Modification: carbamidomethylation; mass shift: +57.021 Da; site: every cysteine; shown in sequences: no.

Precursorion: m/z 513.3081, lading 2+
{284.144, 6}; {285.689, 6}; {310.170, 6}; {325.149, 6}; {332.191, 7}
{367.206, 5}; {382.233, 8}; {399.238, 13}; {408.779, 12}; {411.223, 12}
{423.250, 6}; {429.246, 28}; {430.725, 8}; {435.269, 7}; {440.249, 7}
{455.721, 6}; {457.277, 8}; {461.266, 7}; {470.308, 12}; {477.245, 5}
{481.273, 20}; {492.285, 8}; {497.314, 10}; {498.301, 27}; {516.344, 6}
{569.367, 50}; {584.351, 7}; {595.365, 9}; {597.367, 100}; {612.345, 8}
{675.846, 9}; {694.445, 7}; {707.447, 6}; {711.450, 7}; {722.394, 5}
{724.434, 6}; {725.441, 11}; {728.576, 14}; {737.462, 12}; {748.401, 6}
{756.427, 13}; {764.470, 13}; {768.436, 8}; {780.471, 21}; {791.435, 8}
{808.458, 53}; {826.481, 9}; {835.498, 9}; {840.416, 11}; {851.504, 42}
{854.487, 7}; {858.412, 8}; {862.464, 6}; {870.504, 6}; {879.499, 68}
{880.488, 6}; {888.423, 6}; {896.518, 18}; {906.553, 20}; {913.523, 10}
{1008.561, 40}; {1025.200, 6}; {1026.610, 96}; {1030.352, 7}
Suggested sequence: IREVVPNAK [very high, 99%]
Calculated monoisotopic mass: 1024.6029 Da; Error: -1.2 ppm; Neutral mass: 1024.602 Da
Fragment ions: y3 332.191; b3 399.238; y4 429.246; b8^2+ 440.249; a4 470.308; b4-NH3 481.273; b4 498.301; b5 597.367; y7 756.427; a7 780.471; b7-NH3 791.435; b7 808.458; a8 851.504; b8-NH3 862.464; b8 879.499

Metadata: Protease for the digest: trypsin. Instrument = timsTOF Pro.